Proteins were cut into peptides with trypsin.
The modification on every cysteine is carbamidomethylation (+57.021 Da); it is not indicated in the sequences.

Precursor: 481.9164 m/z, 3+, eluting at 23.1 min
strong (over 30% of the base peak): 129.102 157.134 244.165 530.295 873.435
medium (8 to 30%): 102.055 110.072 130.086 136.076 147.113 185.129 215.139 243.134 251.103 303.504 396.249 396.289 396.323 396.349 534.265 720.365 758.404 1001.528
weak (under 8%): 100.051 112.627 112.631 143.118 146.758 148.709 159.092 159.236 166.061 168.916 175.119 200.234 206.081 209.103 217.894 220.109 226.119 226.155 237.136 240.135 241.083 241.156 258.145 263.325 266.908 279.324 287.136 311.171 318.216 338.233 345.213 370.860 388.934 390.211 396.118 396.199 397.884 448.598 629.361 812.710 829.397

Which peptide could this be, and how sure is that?
- ALEEKDEVANTPK | high, 99%

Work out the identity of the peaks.
129.102 [y1-H2O], 157.134 [a2], 530.295 [y5], 873.435 [y8], 244.165 [y2], 215.139 [int LE-CO], 185.129 [b2], 102.055 [E immonium], 758.404 [y7], 130.086 [y1-NH3], 147.113 [y1], 1001.528 [y9], 243.134 [int LE], 629.361 [y6], 345.213 [y3], 226.155 [y2-H2O], 240.135 [int EK-H2O], 287.136 [int ANT], 258.145 [int EK]

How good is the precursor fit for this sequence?
Expected m/z 481.9157; deviation +1.4 ppm.

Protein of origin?
Putative troponin I (A0A3Q0KCV6), residues 217 to 229 (other genes whose proteins hold it: 1).

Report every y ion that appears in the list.
y1, y2, y3, y5, y6, y7, y8 and y9.